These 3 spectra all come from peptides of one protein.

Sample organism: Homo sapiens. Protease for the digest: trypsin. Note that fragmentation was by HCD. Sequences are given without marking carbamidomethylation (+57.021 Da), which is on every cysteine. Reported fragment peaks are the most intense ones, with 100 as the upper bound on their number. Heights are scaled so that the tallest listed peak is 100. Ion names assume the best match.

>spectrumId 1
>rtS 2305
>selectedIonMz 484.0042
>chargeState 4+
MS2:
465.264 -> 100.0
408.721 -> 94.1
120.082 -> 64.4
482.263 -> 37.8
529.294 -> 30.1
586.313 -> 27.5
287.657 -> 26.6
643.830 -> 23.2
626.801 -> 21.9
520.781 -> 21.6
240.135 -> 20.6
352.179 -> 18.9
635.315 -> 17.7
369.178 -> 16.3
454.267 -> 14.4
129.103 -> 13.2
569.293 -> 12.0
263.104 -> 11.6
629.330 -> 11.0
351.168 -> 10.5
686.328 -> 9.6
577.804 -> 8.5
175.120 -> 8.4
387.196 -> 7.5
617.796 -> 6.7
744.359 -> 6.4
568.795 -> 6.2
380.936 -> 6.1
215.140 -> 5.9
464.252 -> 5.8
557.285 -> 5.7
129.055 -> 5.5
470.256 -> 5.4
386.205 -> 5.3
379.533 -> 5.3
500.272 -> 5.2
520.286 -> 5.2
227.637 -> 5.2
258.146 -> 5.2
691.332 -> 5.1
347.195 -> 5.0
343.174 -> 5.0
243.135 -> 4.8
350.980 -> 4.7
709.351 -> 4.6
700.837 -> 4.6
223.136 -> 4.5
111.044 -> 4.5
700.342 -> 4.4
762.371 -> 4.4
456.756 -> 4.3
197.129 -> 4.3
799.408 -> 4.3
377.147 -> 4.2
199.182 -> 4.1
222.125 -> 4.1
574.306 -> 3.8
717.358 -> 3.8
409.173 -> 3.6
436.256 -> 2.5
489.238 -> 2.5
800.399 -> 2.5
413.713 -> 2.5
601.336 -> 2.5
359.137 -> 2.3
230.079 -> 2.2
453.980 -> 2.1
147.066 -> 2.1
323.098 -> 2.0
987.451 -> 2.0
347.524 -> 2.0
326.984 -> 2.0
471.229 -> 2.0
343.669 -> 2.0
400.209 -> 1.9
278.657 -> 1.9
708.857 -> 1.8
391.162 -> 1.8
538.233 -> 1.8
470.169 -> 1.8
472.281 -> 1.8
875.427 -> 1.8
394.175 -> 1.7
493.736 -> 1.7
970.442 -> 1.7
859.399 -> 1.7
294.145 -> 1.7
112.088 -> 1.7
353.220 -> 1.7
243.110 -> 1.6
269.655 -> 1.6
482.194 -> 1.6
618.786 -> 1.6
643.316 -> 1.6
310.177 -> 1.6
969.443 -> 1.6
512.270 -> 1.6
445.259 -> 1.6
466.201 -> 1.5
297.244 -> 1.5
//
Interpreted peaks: 175.120 = y1, 223.136 = y3²⁺, 574.306 = y4, 287.657 = y4²⁺, 352.179 = y5²⁺, 408.721 = y6²⁺, 465.264 = y7²⁺, 529.294 = y8²⁺, 586.313 = y9²⁺, 643.830 = y10²⁺, 717.358 = y11²⁺, 258.146 = b2, 500.272 = b4, 762.371 = b6, 557.285 = y4-NH3, 686.328 = y5-NH3, 343.174 = y5-H2O²⁺, 343.669 = y5-NH3²⁺, 799.408 = y6-NH3, 400.209 = y6-NH3²⁺, 520.286 = y8-H2O²⁺, 520.781 = y8-NH3²⁺, 577.804 = y9-NH3²⁺, 635.315 = y10-NH3²⁺, 708.857 = y11-NH3²⁺, 240.135 = b2-H2O, 369.178 = b3-H2O, 482.263 = b4-H2O, 629.330 = b5-H2O, 744.359 = b6-H2O, 987.451 = b8-NH3, 493.736 = b8-H2O²⁺, 472.281 = a4, 215.140 = internal-EI-CO, 230.079 = internal-DN, 243.110 = internal-NQ, 243.135 = internal-EI, 263.104 = internal-FD, 377.147 = internal-FDN, 112.088 = immonium R-NH3, 120.082 = immonium F
Best candidate: EKEIFDNQLLEERNR (high)

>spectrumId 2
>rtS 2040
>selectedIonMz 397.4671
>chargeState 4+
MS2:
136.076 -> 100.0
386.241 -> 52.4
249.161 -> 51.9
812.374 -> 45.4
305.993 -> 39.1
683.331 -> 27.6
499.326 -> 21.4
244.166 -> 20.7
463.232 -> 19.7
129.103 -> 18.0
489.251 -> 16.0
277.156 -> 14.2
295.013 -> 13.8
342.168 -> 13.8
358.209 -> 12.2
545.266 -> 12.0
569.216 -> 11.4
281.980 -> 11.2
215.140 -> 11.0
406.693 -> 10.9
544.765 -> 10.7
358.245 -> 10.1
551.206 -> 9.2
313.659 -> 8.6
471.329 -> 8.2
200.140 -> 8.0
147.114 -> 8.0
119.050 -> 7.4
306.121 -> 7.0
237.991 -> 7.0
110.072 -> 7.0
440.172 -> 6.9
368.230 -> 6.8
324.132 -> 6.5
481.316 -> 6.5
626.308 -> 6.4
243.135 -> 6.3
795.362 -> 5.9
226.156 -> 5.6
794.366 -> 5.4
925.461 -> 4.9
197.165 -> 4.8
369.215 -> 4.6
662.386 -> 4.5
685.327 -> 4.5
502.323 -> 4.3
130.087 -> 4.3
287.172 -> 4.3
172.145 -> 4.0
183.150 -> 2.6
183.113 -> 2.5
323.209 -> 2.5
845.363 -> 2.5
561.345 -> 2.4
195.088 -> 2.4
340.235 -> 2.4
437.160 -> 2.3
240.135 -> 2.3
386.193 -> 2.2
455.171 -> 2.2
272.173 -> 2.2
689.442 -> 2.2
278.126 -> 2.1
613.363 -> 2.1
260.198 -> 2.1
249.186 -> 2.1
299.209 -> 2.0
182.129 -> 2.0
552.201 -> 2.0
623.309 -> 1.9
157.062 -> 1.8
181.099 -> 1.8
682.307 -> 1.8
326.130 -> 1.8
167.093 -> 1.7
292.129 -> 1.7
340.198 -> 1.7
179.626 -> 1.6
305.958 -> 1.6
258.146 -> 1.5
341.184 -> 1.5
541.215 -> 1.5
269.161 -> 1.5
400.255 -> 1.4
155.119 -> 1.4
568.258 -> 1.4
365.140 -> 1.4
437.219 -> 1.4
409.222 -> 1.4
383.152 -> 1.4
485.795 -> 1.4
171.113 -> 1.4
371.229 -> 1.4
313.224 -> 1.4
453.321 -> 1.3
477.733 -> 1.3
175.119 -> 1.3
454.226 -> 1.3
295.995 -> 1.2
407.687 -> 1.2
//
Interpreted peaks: 147.114 = y1, 244.166 = y2, 358.209 = y3, 489.251 = y4, 626.308 = y5, 313.659 = y5²⁺, 683.331 = y6, 342.168 = y6²⁺, 812.374 = y7, 406.693 = y7²⁺, 925.461 = y8, 463.232 = y8²⁺, 544.765 = y9²⁺, 200.140 = b2, 287.172 = b3, 386.241 = b4, 499.326 = b5, 662.386 = b6, 129.103 = y1-H2O, 130.087 = y1-NH3, 226.156 = y2-H2O, 340.198 = y3-H2O, 341.184 = y3-NH3, 794.366 = y7-H2O, 454.226 = y8-H2O²⁺, 182.129 = b2-H2O, 183.113 = b2-NH3, 269.161 = b3-H2O, 368.230 = b4-H2O, 369.215 = b4-NH3, 481.316 = b5-H2O, 172.145 = a2, 358.245 = a4, 471.329 = a5, 167.093 = internal-GH-CO, 195.088 = internal-GH, 215.140 = internal-IE-CO, 240.135 = internal-ASV-H2O, 243.135 = internal-IE, 249.161 = internal-LY-CO, 258.146 = internal-ASV, 277.156 = internal-LY, 306.121 = internal-EGH-H2O, 324.132 = internal-EGH, 326.130 = internal-GHM, 371.229 = internal-ASVL, 383.152 = internal-HMN, 437.219 = internal-IEGH, 440.172 = internal-GHMN, 455.171 = internal-EGHM, 110.072 = immonium H, 136.076 = immonium Y, 545.266 = y9²⁺ 13C
Best candidate: KASVLYIEGHMNPK (high)

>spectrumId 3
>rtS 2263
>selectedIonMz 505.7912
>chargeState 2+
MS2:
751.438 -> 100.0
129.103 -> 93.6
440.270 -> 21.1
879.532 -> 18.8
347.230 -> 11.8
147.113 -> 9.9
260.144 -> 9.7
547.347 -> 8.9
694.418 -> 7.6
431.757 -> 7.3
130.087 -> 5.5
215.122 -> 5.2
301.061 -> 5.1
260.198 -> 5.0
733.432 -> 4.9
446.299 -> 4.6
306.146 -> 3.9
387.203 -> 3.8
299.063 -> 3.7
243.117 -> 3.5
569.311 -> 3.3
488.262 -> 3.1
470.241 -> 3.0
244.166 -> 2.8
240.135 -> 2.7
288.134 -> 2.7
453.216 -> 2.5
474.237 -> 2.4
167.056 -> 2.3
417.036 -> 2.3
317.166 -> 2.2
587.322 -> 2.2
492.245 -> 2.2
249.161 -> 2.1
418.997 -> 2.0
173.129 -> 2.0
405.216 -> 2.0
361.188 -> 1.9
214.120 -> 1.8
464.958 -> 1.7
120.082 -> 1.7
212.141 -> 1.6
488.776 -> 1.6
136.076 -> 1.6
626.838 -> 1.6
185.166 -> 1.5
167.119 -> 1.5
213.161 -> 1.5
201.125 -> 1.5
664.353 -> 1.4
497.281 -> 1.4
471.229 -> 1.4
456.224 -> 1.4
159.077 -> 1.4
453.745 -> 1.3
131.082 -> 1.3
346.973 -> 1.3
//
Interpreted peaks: 147.113 = y1, 260.198 = y2, 347.230 = y3, 446.299 = y4, 547.347 = y5, 694.418 = y6, 751.438 = y7, 879.532 = y8, 440.270 = y8²⁺, 260.144 = b2, 317.166 = b3, 664.353 = b6, 129.103 = y1-H2O, 130.087 = y1-NH3, 733.432 = y7-H2O, 431.757 = y8-NH3²⁺, 243.117 = b2-NH3, 497.281 = prec-NH3²⁺, 173.129 = internal-TV-CO, 201.125 = internal-TV, 288.134 = internal-GFT-H2O, 306.146 = internal-GFT, 405.216 = internal-GFTV, 120.082 = immonium F
Best candidate: MKGFTVSLK (high)

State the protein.
PWWP domain-containing DNA repair factor 3A (PWWP3A, Q2TAK8).

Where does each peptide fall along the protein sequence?
KASVLYIEGHMNPK (438-451), MKGFTVSLK (452-460), EKEIFDNQLLEERNR (693-707).

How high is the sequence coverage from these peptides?
38 of 710 amino acid residues (5%).